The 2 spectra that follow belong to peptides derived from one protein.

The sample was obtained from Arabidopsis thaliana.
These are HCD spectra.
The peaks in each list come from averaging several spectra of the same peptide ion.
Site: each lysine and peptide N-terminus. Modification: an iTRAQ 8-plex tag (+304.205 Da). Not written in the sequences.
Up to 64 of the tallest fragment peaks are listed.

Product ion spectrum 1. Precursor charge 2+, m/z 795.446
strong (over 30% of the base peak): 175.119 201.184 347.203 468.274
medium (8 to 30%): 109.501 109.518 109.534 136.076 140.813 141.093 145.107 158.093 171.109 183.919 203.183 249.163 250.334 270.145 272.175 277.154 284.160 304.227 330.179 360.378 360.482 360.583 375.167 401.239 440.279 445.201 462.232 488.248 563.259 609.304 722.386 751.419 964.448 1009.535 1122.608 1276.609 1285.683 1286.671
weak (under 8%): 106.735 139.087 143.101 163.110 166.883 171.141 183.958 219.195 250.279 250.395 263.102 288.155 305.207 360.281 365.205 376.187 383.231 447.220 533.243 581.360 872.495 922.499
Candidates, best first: {"YLSTVLFDATR": "99%"}
Annotated peaks:
y1 +R	175.119
y3 +AT	347.203
y4 +D	462.232
y5 +F	609.304
y6 +L	722.386
y8 +TV	922.499
y9 +S	1009.535
y10 +L	1122.608
b1 +Y	468.274
b2 +L	581.360
y1-NH3	158.093
y3-NH3	330.179
y4-NH3	445.201
b4-H2O	751.419
a1	440.279
internal-STV-H2O	270.145
internal-STV	288.155
internal-LFD	376.187
internal-LSTV	401.239
internal-LFDA	447.220
imm(Y)	136.076

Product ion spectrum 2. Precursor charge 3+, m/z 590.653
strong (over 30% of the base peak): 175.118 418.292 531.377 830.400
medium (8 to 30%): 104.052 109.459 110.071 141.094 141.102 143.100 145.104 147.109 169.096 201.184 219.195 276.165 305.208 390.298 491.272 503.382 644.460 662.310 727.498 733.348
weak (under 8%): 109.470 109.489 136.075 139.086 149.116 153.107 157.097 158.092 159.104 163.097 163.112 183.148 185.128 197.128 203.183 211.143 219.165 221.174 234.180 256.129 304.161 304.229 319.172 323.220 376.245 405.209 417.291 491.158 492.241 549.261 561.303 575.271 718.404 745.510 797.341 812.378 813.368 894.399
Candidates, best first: {"LIITMPASM[Oxidation]STER": "98%"}
Annotated peaks:
y1 +R	175.118
y2 +E	304.161
y3 +T	405.209
y4 +S	492.241
y7 +ASM[Oxidation]	797.341
y8 +P	894.399
b1 +L	418.292
b2 +I	531.377
b3 +I	644.460
b4 +T	745.510
y1-NH3	158.092
y5-CH4SO	575.271
y6-CH4SO	662.310
y7-CH4SO	733.348
y8-CH4SO	830.400
b4-H2O	727.498
a1	390.298
a2	503.382
internal-PA-CO	141.102
internal-PA	169.096
internal-PAS	256.129
imm(M)	104.052
cleaved tag	305.208

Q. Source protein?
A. Cysteine synthase 1 (OASA1, P47998).

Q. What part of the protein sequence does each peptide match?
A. LIITMPASMSTER (93-105), YLSTVLFDATR (302-312).

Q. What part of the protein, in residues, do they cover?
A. Coverage: 24 of 322 residues, 7%.